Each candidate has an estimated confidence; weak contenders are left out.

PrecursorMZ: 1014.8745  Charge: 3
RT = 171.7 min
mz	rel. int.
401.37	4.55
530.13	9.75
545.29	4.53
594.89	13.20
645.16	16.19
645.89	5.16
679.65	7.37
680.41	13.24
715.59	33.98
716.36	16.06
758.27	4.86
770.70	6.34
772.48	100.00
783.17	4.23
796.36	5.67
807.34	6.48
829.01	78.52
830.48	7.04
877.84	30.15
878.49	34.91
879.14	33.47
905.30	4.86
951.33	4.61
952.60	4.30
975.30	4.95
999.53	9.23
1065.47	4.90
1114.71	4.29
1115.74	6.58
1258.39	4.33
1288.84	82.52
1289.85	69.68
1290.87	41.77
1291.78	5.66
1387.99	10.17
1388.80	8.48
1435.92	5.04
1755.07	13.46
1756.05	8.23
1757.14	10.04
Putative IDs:
1. [TMT6plex]-M[Oxidation]DDVTPQGVLGAILVPQGDM[Oxidation]TLELIR	0.60
Measured neutral mass: 3041.602 Da
Ions assigned: 401.37 (y3), 530.13 (y4), 1288.84 (y11), 645.16 (y11²⁺), 1387.99 (y12), 594.89 (b9²⁺), 715.59 (b12²⁺), 1755.07 (b15), 877.84 (b15²⁺), 1289.85 (y11+i), 1388.80 (y12+i), 1756.05 (b15+i)

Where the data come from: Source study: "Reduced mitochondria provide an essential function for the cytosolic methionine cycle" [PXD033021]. The sample was taken from Paratrimastix pyriformis. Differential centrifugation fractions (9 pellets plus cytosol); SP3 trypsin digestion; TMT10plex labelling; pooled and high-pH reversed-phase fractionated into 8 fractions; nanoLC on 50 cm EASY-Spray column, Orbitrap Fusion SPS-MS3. Sample conditions: material: cells; tmt channels: differential centrifugation subcellular fractions (LOPIT). Proteolysis: trypsin. Instrument and fragmentation method: Orbitrap Fusion, CID. The fragment scans are low resolution (about ±0.5 m/z).